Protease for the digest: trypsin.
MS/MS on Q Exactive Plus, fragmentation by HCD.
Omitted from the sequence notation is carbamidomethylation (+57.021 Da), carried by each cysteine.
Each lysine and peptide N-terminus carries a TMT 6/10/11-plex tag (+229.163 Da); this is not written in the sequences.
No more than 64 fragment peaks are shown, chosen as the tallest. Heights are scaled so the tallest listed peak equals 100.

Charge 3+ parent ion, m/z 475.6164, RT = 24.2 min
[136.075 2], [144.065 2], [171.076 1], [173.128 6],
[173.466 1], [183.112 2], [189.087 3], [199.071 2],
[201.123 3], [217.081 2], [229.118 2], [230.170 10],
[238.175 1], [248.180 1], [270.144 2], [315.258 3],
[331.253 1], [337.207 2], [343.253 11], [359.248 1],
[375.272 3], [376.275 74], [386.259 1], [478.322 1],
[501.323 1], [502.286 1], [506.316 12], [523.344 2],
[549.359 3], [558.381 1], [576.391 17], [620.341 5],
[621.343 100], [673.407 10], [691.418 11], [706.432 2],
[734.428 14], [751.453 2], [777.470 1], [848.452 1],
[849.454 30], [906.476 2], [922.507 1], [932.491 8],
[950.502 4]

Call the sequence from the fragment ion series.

The precursor's neutral mass is 1423.827 Da, given m/z 475.6164 and charge 3+.

y series, read from the C-terminus, starting from water plus a proton (19.018):
y1 376.275: +357.257 = K(+229.16)
y3 576.391: +200.116 = tentatively L/I + S, or T + V, order unknown
y4 691.418: +115.027 = D
From: last y ion; to: whole peptide (MH+); difference: 733.42 = an unassigned stretch

b-ion ladder, read starting at the N-terminus, from a single proton (1.007):
b1 343.253: +342.246 = L/I with the terminal +229.16
b2 506.316: +163.063 = Y
b3 621.343: +115.027 = D
b4 734.428: +113.085 = L/I
b5 849.454: +115.026 = D
b6 950.502: +101.048 = T
Delta (MH+ - H2O - last b): 456.32 = tentatively K(+229.16) + V, order unknown

Given the precursor mass, the b ion at 950.502 and the y ion at 376.275 break bonds that are 99.06 apart: V

Peptide match LYDIDTVK; calc. mass 1423.833 Da. These steps cannot tell L from I.

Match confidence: secure
Explained peaks:
m/z 621.343: b(3)
m/z 376.275: y(1)
m/z 849.454: b(5)
m/z 576.391: y(3)
m/z 734.428: b(4)
m/z 506.316: b(2)
m/z 691.418: y(4)
m/z 343.253: b(1)
m/z 230.170: whole tag
m/z 673.407: y(4)-H2O
m/z 932.491: b(6)-H2O
m/z 173.128: int TV-CO
m/z 950.502: b(6)
m/z 315.258: a(1)
m/z 201.123: int TV
m/z 189.087: int DT-CO
m/z 217.081: int DT
m/z 199.071: int DT-H2O
m/z 706.432: a(4)
m/z 337.207: y(4)-H2O++
m/z 136.075: imm. Y
m/z 229.118: int DI
m/z 183.112: int TV-H2O
m/z 478.322: a(2)
m/z 922.507: a(6)
m/z 558.381: y(3)-H2O
m/z 359.248: y(1)-NH3
m/z 238.175: y(2)++